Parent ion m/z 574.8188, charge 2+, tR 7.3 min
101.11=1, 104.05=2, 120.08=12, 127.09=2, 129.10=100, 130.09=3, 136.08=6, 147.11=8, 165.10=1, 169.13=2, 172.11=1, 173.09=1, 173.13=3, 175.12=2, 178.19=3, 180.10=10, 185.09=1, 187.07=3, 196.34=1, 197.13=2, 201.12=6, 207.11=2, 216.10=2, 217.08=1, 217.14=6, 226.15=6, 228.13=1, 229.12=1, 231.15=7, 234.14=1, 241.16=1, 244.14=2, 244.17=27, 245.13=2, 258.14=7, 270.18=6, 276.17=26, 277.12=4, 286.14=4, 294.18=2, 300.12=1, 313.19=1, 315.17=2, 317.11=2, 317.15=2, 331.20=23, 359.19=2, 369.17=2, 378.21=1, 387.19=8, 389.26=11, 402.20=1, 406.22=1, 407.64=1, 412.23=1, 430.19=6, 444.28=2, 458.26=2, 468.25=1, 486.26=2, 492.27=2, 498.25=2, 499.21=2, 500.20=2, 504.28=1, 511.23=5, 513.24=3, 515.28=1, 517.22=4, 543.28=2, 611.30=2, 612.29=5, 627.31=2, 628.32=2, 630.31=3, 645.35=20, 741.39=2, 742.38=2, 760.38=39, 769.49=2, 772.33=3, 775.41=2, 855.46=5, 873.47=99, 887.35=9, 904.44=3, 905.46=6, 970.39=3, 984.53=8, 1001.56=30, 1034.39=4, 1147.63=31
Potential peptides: {"FKIDSNISPK": "99%"}
Theoretical neutral mass: 1147.6237 Da; Backbone bonds with an ion: 8 of 9; Observed mass: 1147.623 Da; Order not shown by the fragments: S5-N6
Peak identities: 147.11 (y1), 244.17 (y2), 331.20 (y3), 444.28 (y4), 645.35 (y6), 760.38 (y7), 873.47 (y8), 1001.56 (y9), 276.17 (b2), 389.26 (b3), 504.28 (b4), 905.46 (b8), 129.10 (y1-18), 130.09 (y1-17), 226.15 (y2-18), 313.19 (y3-18), 855.46 (y8-18), 173.13 (internal-IS-28), 185.09 (internal-SP), 201.12 (internal-IS), 228.13 (internal-NI), 229.12 (internal-ID), 315.17 (internal-SNI), 317.11 (internal-DSN), 402.20 (internal-SNIS), 430.19 (internal-IDSN), 101.11 (K immonium), 120.08 (F immonium)

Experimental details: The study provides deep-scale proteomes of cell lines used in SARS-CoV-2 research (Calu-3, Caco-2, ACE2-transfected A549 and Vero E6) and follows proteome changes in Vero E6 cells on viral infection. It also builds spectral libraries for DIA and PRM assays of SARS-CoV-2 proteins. Digestion enzyme: trypsin. The peptides were measured on Orbitrap Fusion Lumos.